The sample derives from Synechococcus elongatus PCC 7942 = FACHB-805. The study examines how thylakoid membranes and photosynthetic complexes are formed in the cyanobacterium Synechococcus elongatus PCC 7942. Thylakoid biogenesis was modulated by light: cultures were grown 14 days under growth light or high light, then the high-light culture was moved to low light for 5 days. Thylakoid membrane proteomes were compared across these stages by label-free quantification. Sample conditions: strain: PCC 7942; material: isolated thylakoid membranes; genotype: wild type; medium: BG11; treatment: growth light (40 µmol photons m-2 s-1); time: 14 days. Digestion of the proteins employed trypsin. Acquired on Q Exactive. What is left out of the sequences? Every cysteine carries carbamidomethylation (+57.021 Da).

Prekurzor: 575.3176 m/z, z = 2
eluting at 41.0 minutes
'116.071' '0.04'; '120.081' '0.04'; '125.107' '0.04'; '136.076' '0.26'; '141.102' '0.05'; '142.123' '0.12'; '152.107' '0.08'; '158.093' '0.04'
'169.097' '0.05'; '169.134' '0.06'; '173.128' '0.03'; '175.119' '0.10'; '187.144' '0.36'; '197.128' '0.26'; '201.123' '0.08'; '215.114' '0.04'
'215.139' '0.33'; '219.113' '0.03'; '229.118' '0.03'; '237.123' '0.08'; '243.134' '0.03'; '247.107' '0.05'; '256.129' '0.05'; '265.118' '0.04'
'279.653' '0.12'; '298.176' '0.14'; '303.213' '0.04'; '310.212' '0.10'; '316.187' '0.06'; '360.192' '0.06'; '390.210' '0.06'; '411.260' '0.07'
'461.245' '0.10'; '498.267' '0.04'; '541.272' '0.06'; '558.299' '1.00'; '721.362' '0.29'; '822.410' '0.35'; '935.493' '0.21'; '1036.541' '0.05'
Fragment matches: y(1) at 175.119; y(4) at 390.210; y(5) at 461.245; y(6) at 558.299; y(6)²⁺ at 279.653; y(7) at 721.362; y(8) at 822.410; y(9) at 935.493; y(10) at 1036.541; b(2) at 215.139; y(1)-NH3 at 158.093; y(2)-NH3 at 215.114; y(6)-NH3 at 541.272; b(2)-H2O at 197.128; b(3)-H2O at 310.212; b(4)-H2O at 411.260; a(2) at 187.144; internal PA-CO at 141.102; internal PA at 169.097; internal TY-CO at 237.123; internal TY-H2O at 247.107; internal PAS at 256.129; internal TY at 265.118; internal TLT-H2O at 298.176; internal TLT at 316.187; immonium Y at 136.076
Peptide call: LTLTYPASAGR, near certain
Mods: none | Chemical formula: C51H84N14O16 | Calculated monoisotopic mass: 1148.6190 Da | Error: +1.5 ppm | Explained intensity: 85% | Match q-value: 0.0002 | Order not shown by the fragments: S8-G10